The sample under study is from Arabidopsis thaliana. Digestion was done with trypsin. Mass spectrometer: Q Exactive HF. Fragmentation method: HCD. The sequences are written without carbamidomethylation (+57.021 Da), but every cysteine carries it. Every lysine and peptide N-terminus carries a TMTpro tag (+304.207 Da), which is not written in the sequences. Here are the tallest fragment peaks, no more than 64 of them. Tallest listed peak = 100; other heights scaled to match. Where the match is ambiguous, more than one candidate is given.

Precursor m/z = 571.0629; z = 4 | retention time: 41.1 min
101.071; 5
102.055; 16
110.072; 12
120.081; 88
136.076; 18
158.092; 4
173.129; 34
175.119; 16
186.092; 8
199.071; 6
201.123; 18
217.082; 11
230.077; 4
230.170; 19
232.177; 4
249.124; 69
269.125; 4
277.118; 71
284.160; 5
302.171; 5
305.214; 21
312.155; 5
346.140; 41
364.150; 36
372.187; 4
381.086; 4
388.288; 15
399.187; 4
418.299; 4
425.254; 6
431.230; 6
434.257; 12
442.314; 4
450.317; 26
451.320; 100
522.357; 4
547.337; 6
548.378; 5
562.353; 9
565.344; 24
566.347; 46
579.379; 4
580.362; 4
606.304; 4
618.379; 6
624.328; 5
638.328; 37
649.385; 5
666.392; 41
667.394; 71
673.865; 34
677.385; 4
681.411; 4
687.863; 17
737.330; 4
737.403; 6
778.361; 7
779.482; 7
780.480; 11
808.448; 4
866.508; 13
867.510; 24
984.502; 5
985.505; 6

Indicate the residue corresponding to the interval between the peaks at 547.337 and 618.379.
That is a gap of 71.042, so it matches alanine (A) (residue mass 71.037).

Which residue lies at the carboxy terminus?
Residue: lysine (K).

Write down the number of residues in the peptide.
Its length is 14 residues.

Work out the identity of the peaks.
[(101.07, "imm Q"), (102.06, "imm E"), (305.21, "intact tag"), (434.26, "b1"), (451.32, "y1"), (547.34, "b2"), (562.35, "y2-NH3"), (579.38, "y2"), (618.38, "b3"), (638.33, "b8++"), (677.39, "y3-NH3"), (687.86, "b9++"), (737.40, "b10++"), (808.45, "y4")]

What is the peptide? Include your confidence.
1) EIAEERENVVNDQK (almost certain, 99%)

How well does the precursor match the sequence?
Since the calculated m/z is 571.0624, the error works out to +0.8 ppm.